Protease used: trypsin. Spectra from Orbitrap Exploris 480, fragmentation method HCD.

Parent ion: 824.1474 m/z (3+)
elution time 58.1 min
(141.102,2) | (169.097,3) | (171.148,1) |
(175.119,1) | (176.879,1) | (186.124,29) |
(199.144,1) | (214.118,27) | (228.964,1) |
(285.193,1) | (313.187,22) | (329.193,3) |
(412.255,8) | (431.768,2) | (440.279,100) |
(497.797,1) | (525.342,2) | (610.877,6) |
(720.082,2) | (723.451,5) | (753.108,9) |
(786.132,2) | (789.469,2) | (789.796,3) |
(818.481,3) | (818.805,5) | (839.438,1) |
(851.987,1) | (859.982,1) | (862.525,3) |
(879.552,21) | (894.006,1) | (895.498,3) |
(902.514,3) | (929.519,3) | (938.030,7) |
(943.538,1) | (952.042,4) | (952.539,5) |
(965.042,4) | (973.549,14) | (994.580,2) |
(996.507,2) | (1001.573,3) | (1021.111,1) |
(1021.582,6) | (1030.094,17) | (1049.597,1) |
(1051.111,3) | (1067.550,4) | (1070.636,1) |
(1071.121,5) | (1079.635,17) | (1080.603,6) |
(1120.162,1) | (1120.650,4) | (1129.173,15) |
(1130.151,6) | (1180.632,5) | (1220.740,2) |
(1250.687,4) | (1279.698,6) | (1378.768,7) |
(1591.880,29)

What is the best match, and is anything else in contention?
NVVIVAATNRPDILDPALLRPGR, probability 0.85; alternatively NVVVIAATNRPDILDPALLRPGR, probability 0.15
Two adjacent residues could be the other way round.

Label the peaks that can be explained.
internal PA-CO (141.102), internal PA (169.097), internal VV-CO (171.148), y1 (175.119), a2 (186.124), internal VV (199.144), b2 (214.118), a3 (285.193), b3 (313.187), y3 (329.193), y8-NH3++ (431.768), y8++ (440.279), y9++ (497.797), b5 (525.342), y11++ (610.877), y20+++ (720.082), y21+++ (753.108), y22+++ (786.132), y15++ (851.987), y8-NH3 (862.525), y8 (879.552), y16-NH3++ (894.006), y16++ (902.514), y17-NH3++ (929.519), y17++ (938.030), y18-NH3++ (965.042), y18++ (973.549), y9 (994.580), b10-NH3 (1021.582), y20-NH3++ (1071.121), y20++ (1079.635), y21-NH3++ (1120.650), y11 (1220.740), b12 (1250.687), b15 (1591.880)